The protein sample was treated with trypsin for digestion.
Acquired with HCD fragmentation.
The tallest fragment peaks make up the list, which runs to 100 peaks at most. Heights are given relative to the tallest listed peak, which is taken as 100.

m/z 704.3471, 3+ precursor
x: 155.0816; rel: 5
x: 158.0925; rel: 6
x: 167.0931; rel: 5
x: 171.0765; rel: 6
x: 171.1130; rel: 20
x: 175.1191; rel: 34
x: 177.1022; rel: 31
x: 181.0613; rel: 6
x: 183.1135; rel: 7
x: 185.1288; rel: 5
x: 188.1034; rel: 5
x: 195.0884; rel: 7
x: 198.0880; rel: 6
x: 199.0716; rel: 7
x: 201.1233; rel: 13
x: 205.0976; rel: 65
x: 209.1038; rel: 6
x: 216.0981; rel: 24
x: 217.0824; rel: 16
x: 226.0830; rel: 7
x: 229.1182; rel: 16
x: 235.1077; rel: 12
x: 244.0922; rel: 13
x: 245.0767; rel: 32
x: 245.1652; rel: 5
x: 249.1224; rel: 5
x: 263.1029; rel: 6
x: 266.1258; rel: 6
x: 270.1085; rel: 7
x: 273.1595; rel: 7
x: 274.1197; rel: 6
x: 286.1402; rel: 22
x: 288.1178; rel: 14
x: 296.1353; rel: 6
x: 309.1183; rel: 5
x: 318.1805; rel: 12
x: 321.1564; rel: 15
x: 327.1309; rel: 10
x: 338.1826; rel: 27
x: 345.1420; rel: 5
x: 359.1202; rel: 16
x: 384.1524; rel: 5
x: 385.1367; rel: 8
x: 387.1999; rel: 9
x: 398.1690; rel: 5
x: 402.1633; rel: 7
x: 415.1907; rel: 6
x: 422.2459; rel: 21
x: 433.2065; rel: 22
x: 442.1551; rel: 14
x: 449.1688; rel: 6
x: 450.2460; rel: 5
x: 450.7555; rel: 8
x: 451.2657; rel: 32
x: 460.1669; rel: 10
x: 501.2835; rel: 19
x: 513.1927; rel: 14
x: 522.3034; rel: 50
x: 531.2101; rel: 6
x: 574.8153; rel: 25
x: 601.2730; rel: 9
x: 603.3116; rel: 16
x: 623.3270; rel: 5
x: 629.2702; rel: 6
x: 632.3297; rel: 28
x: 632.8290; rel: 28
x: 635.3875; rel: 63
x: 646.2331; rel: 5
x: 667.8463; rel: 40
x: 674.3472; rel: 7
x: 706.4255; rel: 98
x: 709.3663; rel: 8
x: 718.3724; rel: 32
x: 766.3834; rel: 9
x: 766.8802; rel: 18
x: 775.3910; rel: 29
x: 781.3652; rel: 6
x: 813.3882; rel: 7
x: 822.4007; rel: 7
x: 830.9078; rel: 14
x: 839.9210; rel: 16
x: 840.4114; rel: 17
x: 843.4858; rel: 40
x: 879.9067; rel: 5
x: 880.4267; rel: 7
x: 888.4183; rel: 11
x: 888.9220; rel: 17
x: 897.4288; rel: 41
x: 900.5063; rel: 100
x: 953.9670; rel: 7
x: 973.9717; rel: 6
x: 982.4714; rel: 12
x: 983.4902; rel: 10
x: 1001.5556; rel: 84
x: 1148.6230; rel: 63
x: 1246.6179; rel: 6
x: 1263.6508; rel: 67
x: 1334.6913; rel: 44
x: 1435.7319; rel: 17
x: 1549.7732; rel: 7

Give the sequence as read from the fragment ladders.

Precursor m/z 704.3471, charge 3+, neutral mass 2110.019 Da.

Series: y; read from: C-terminus; start: water plus a proton (19.018):
y1 175.1191: +156.1013 = R
y2 338.1826: +163.0635 = Y
y3 451.2657: +113.0831 = L/I
y4 522.3034: +71.0377 = A
y5 635.3875: +113.0841 = L/I
y6 706.4255: +71.0380 = A
y7 843.4858: +137.0603 = H
y8 900.5063: +57.0205 = G
y9 1001.5556: +101.0493 = T
y10 1148.6230: +147.0674 = F
y11 1263.6508: +115.0278 = D
y12 1334.6913: +71.0405 = A
y13 1435.7319: +101.0406 = T
y14 1549.7732: +114.0413 = N
From the last y ion up to MH+: 561.25 = a gap, not read here

b ladder as read from the N-terminus, with a proton (1.007) as the base:
b2 205.0976: +204.0903 = a gap (could be F + G, in either order)
b3 318.1805: +113.0829 = L/I
b4 433.2065: +115.0260 = D

Across the two ladders, b 433.2065 to the complement of y 1549.7732: 129.05 = E

From these steps alone: {204.0903}LDENTADFTGHALALYR. L is written for L/I.

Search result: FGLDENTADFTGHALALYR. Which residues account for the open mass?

Gap 204.0903 -> FG (204.090)
The peptide's calculated mass is 2110.012 Da.

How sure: firm, 99%
Fragment ions: 175.12 is y1, 338.18 is y2, 451.27 is y3, 522.30 is y4, 635.39 is y5, 706.43 is y6, 843.49 is y7, 422.25 is y7++, 900.51 is y8, 450.76 is y8++, 1001.56 is y9, 501.28 is y9++, 1148.62 is y10, 574.82 is y10++, 1263.65 is y11, 632.33 is y11++, 1334.69 is y12, 667.85 is y12++, 1435.73 is y13, 718.37 is y13++, 1549.77 is y14, 775.39 is y14++, 839.92 is y15++, 897.43 is y16++, 953.97 is y17++, 982.47 is y18++, 205.10 is b2, 318.18 is b3, 433.21 is b4, 158.09 is y1-NH3, 321.16 is y2-NH3, 1246.62 is y11-NH3, 623.33 is y11-H2O++, 709.37 is y13-H2O++, 766.38 is y14-H2O++, 766.88 is y14-NH3++, 830.91 is y15-H2O++, 888.42 is y16-H2O++, 888.92 is y16-NH3++, 973.97 is y18-NH3++, 177.10 is a2, 167.09 is internal-GH-CO, 171.11 is internal-GL, 185.13 is internal-AL, 188.10 is internal-NT-CO, 195.09 is internal-GH, 198.09 is internal-NT-H2O, 201.12 is internal-LD-CO, 209.10 is internal-HA, 216.10 is internal-NT, 217.08 is internal-DE-CO, 226.08 is internal-EN-H2O, 229.12 is internal-LD, 235.11 is internal-DF-CO, 244.09 is internal-EN, 245.08 is internal-DE, 249.12 is internal-FT, 263.10 is internal-DF, 266.13 is internal-GHA, 270.11 is internal-TAD-H2O, 286.14 is internal-GLD, 288.12 is internal-TAD, 296.14 is internal-TGH, 327.13 is internal-ENT-H2O, 345.14 is internal-ENT, 359.12 is internal-DEN, 402.16 is internal-NTAD, 460.17 is internal-DENT, 632.83 is y11++ isotope